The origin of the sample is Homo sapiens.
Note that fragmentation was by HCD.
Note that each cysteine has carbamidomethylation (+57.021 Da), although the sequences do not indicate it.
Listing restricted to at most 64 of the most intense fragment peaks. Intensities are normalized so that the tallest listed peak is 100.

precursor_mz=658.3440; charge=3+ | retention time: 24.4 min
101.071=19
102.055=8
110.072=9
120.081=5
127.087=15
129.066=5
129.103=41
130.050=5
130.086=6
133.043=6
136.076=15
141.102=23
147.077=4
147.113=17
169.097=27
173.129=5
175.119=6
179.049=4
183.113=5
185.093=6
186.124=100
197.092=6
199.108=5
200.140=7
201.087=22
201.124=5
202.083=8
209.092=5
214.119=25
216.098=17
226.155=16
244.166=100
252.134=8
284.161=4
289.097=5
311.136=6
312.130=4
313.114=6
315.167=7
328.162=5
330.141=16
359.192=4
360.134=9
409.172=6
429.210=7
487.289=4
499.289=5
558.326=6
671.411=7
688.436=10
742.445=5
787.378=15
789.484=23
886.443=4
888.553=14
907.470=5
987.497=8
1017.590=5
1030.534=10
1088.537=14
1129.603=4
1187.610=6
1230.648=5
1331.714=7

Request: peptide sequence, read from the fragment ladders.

Precursor neutral mass is 1972.010 Da (m/z 658.3440, charge state 3+).

The y series is read from the C-terminus and starts from water plus a proton (19.018):
y1 147.113: +128.095 = K
y2 244.166: +97.053 = P
y3 359.192: +115.026 = D
y4 487.289: +128.097 = K
y5 558.326: +71.037 = A
y6 671.411: +113.085 = L/I
y7 742.445: +71.034 = A
y9 1030.534: +288.089 = tentatively C(+57.02) + Q, order unknown
y10 1129.603: +99.069 = V
y11 1230.648: +101.045 = T
y12 1331.714: +101.066 = T
Subtract the last y ion from the whole peptide (MH+): 641.30 = an open gap

b fragments, read from the N-terminus, starting with one proton (1.007):
b2 214.119: +213.112 = tentatively G + R, or N + V, order unknown
b3 328.162: +114.043 = N

Across the two ladders, b 328.162 to the complement of y 1331.714: 314.15 = tentatively Q + W, order unknown

These singly charged ions give only part of the sequence: {213.112}N{314.15}TTV{288.089}ALAKDPK. Mass does not tell L from I, so L stands for either.

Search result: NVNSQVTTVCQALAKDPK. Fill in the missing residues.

213.112 = NV (calculated 213.111)
314.15 = SQV (calculated 314.159)
288.089 = C[Carbamidomethyl]Q (calculated 288.089)
Its calculated mass is 1972.005 Da, and the precursor gives 1972.010.

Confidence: 0.99
Peak annotations: {"y1": 147.113, "y2": 244.166, "y3": 359.192, "y4": 487.289, "y5": 558.326, "y6": 671.411, "y7": 742.445, "y9": 1030.534, "y10": 1129.603, "y11": 1230.648, "y12": 1331.714, "b2": 214.119, "b3": 328.162, "y1-H2O": 129.103, "y1-NH3": 130.086, "y2-H2O": 226.155, "b2-NH3": 197.092, "b3-NH3": 311.136, "a2": 186.124, "int. VT-CO": 173.129, "int. VT-H2O": 183.113, "int. AK": 200.140, "int. VT": 201.124, "int. NS": 202.083, "int. SQ": 216.098, "int. CQ": 289.097, "int. NSQ-H2O": 312.130, "int. SQV": 315.167, "int. NSQ": 330.141, "int. CQA": 360.134, "int. VNSQ": 429.210, "imm Q": 101.071, "imm C(cam)": 133.043}